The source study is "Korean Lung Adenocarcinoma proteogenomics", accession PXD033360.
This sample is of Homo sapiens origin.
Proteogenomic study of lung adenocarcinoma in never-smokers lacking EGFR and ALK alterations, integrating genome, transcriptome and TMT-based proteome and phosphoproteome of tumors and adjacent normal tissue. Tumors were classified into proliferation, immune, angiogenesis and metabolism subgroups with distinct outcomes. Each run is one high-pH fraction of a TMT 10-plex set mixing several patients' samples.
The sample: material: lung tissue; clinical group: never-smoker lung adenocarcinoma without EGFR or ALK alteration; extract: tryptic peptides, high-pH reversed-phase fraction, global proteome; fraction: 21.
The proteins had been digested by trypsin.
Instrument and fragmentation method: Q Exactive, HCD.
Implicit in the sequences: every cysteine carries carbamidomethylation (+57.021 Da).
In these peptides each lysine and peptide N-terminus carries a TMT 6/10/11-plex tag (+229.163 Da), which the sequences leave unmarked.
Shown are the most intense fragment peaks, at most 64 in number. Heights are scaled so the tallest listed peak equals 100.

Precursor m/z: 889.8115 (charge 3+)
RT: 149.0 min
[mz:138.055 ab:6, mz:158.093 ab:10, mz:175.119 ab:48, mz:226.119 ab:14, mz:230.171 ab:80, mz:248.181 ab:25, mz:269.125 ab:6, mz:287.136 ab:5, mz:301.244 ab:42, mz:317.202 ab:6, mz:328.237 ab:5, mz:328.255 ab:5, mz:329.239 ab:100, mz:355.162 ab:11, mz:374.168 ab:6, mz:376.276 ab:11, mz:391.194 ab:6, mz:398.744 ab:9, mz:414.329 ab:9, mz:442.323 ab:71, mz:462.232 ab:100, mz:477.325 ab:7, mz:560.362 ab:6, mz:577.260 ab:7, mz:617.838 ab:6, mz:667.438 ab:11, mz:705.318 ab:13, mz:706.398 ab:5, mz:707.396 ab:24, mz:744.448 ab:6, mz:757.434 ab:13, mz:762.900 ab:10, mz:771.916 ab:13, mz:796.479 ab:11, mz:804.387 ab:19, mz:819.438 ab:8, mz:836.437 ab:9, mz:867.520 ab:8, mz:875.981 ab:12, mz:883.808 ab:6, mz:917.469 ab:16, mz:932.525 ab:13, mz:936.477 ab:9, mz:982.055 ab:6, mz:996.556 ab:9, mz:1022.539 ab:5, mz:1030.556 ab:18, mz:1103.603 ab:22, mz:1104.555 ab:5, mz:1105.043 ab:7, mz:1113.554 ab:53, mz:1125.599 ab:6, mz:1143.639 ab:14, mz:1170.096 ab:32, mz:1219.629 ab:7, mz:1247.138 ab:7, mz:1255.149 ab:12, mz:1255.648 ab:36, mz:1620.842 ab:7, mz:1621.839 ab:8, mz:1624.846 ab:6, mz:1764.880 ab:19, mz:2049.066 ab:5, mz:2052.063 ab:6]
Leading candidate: VLPQEAEEENRLLIVQDASER (99%)
Modifications: only the fixed ones
Chemical formula: C111[13C]4H192N31[15N]O40
Mass error: +1.8 ppm
Bond coverage: 17 of 20
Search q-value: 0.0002
From protein: STARD3 N-terminal-like protein (STARD3NL, O95772)
Location: 175-195
Taxon: Homo sapiens
Precursor neutral mass: 2666.413 Da
Ions assigned:
158.09 y1-NH3+
175.12 y1+
226.12 PQ internal
230.17 tag ion
287.14 y2-NH3+
301.24 a1+
329.24 b1+
355.16 PQE internal
374.17 y3-NH3+
391.19 y3+
414.33 a2+
442.32 b2+
462.23 y4+
577.26 y5+
667.44 b4+
705.32 y6+
707.40 y12++
762.90 b11++
771.92 y13++
796.48 b5+
804.39 y7+
819.44 b12++
836.44 y14++
867.52 b6+
875.98 b13++
883.81 p-H2O+++
917.47 y8+
932.53 b14++
936.48 y16++
982.06 b15++
996.56 b7+
1030.56 y9+
1103.60 b17++
1104.56 y19-H2O++
1105.04 y19-NH3++
1113.55 y19++
1125.60 b8+
1143.64 y10+
1170.10 y20++
1620.84 b12-NH3+
1621.84 b12-NH3+ iso1